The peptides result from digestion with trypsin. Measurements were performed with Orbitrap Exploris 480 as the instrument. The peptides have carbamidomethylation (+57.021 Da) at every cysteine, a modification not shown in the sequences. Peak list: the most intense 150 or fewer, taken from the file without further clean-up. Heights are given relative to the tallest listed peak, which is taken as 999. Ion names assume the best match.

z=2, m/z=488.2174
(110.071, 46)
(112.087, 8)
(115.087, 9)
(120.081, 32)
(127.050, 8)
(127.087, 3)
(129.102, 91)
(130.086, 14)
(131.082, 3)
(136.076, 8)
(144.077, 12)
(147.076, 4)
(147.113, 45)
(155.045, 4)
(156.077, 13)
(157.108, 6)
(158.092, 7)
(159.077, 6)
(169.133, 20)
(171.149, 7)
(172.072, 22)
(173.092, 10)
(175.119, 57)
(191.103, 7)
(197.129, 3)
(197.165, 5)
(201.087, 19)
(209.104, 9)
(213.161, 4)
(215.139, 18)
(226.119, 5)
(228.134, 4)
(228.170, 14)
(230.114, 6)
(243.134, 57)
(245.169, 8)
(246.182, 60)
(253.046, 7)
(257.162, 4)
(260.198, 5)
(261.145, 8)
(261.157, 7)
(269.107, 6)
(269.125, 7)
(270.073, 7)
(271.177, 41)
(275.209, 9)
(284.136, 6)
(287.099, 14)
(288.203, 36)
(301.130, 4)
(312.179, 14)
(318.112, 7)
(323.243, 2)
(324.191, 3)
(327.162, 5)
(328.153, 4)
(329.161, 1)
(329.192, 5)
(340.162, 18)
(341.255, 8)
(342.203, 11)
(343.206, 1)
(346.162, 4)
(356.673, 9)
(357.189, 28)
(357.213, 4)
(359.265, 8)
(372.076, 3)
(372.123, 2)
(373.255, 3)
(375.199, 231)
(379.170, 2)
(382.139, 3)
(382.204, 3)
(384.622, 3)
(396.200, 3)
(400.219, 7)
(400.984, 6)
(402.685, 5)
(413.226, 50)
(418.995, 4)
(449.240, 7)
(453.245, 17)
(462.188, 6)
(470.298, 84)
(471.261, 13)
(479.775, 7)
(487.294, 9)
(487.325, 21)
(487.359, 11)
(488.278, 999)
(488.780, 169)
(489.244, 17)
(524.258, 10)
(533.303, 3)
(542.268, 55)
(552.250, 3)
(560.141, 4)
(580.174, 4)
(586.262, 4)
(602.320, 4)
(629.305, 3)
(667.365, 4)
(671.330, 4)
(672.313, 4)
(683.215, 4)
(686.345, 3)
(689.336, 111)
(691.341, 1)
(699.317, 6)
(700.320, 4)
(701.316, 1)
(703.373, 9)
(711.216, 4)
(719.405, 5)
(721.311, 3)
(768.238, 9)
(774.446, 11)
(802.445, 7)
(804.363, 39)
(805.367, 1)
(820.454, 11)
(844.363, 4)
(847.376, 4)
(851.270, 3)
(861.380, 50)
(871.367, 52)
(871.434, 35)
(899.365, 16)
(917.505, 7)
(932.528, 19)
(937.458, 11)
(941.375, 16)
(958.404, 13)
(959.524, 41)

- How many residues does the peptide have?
  Peptide length = 8 residues.

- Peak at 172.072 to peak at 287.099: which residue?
  Delta = 115.027; match: aspartate (D) (residue mass 115.027).

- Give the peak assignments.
  y1 175.119
y2 312.179
y3 413.226
y4 542.268
y5 689.336
y6 804.363
y6^2 402.685
y7 861.380
b2 172.072
b3 287.099
y1-H2O 157.108
y1-NH3 158.092
y3-NH3 396.200
y4-H2O 524.258
y5-H2O 671.330
y5-NH3 672.313
y7-NH3 844.363
b2-NH3 155.045
b3-NH3 270.073
a2 144.077
immonium H 110.071
immonium R-NH3 112.087
immonium F 120.081
y6 13C 805.367

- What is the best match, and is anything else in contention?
  * NGDFETHR 99%